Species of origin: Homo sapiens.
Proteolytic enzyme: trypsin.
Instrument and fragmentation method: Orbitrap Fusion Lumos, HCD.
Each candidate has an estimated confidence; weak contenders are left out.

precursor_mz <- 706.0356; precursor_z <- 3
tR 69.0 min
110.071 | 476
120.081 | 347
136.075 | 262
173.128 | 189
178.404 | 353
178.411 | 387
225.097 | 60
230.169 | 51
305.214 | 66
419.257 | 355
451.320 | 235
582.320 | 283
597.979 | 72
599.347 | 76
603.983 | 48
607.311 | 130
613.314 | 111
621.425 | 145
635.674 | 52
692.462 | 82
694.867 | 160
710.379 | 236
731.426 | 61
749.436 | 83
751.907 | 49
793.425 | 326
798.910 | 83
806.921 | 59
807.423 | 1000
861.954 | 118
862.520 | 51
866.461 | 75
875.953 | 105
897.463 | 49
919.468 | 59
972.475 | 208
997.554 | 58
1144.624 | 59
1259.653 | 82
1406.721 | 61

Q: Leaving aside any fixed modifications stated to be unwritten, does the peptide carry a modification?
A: Yes. The peptide carries the following: a TMTpro tag on the N-terminus.

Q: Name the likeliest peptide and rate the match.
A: (+304.21)-NYQFDFLRPQHSLF
Match confidence: very strong

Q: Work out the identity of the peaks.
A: 110.071: H immonium | 120.081: F immonium | 136.075: Y immonium | 225.097: int. HS | 305.214: tag ion | 419.257: b1 | 582.320: b2 | 613.314: y5-H2O | 694.867: b8^2 | 710.379: b3 | 798.910: b10-NH3^2 | 807.423: b10^2 | 866.461: y7-H2O | 875.953: b11^2 | 919.468: b12^2 | 972.475: b5 | 997.554: y8 | 1144.624: y9 | 1259.653: y10 | 1406.721: y11